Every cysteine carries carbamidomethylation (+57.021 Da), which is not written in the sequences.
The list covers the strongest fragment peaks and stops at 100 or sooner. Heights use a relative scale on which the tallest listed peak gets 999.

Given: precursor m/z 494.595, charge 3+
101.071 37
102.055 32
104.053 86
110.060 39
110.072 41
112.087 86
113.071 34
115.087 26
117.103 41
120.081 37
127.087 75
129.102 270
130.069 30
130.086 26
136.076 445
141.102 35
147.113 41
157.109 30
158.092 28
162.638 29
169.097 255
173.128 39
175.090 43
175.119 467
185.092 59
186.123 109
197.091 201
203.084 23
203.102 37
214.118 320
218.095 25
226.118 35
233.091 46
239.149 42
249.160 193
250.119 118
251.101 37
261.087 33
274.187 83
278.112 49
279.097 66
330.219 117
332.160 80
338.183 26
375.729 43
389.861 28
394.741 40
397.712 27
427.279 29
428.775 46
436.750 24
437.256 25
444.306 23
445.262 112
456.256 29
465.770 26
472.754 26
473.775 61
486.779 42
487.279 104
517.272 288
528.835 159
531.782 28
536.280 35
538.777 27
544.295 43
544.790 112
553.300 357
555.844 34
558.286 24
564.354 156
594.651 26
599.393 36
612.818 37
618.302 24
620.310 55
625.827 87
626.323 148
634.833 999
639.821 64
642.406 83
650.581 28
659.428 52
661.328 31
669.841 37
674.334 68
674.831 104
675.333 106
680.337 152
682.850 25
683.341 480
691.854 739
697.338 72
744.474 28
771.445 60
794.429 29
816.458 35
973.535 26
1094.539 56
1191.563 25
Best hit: VNYDTTESKLRR
P(correct): 0.99
Modified residues: none
Molecular formula: C62H104N20O22
Bonds covered: 8 of 11
Protein: U1 small nuclear ribonucleoprotein 70 kDa (SNRNP70, P08621)
Residues: 110-121
Organism: Homo sapiens
Residues the ladder does not order: D4-T5, S8-K9, L10-R11
Peak annotations: 175.12 y1, 444.31 y3, 659.43 y5, 330.22 y5++, 394.74 y6++, 445.26 y7++, 553.30 y9++, 634.83 y10++, 691.85 y11++, 214.12 b2, 157.11 y1-H2O, 158.09 y1-NH3, 427.28 y3-NH3, 642.41 y5-NH3, 771.45 y6-NH3, 436.75 y7-NH3++, 973.54 y8-NH3, 486.78 y8-H2O++, 487.28 y8-NH3++, 544.30 y9-H2O++, 544.79 y9-NH3++, 625.83 y10-H2O++, 626.32 y10-NH3++, 682.85 y11-H2O++, 683.34 y11-NH3++, 197.09 b2-NH3, 186.12 a2, 185.09 internal-TT-H2O, 203.10 internal-TT, 250.12 internal-NY-CO, 251.10 internal-YD-CO, 278.11 internal-NY, 279.10 internal-YD, 102.06 imm. E, 112.09 imm. R-NH3, 136.08 imm. Y

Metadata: Biological source: Homo sapiens. Protease: trypsin. MS/MS on Orbitrap Exploris 240, fragmentation by HCD.